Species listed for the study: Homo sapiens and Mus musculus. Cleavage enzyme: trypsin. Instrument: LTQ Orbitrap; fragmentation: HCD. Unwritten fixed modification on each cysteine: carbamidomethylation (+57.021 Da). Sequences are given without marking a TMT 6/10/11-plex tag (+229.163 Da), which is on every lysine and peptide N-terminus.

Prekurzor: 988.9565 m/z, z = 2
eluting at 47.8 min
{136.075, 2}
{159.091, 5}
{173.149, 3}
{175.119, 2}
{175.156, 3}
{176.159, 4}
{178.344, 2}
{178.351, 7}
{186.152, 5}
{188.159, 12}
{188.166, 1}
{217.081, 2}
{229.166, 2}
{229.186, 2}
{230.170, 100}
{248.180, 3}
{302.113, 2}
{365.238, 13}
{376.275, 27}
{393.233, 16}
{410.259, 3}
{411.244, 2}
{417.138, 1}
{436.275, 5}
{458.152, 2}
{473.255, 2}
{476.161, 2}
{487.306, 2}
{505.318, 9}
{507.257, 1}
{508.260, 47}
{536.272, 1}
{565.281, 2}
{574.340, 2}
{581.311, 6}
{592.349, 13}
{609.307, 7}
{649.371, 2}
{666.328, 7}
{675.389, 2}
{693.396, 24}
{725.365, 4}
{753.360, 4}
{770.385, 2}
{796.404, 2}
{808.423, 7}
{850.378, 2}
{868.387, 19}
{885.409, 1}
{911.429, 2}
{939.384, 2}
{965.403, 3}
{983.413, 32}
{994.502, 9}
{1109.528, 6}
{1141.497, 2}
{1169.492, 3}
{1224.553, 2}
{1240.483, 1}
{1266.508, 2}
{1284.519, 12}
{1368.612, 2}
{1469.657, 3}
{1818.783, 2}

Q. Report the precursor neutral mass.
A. It is 1975.898 Da, since (m/z − 1.00728) × 2 gives that value.

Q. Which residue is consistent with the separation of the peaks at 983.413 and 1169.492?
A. Taking the difference yields 186.079, in agreement with tryptophan (W), residue mass 186.079.

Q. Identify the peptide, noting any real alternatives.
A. YDTGSDDWDTSEK, 99%

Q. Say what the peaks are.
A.
230.170  tag ion
508.260  b2
983.413  b7
376.275  y1
693.396  y4
868.387  b6
393.233  b1
592.349  y3
365.238  a1
1284.519  b9
994.502  y6
505.318  y2
808.423  y5
666.328  b4
609.307  b3
1109.528  y7
581.311  a3
159.091  W immonium
725.365  a5
753.360  b5
965.403  b7-H2O
1169.492  b8
1469.657  y11
1141.497  a8
850.378  b6-H2O
1266.508  b9-H2O
136.075  Y immonium
217.081  internal-DT
302.113  internal-DW
1224.553  y8
675.389  y4-H2O
487.306  y2-H2O
1368.612  y10
574.340  y3-H2O
417.138  internal-DDW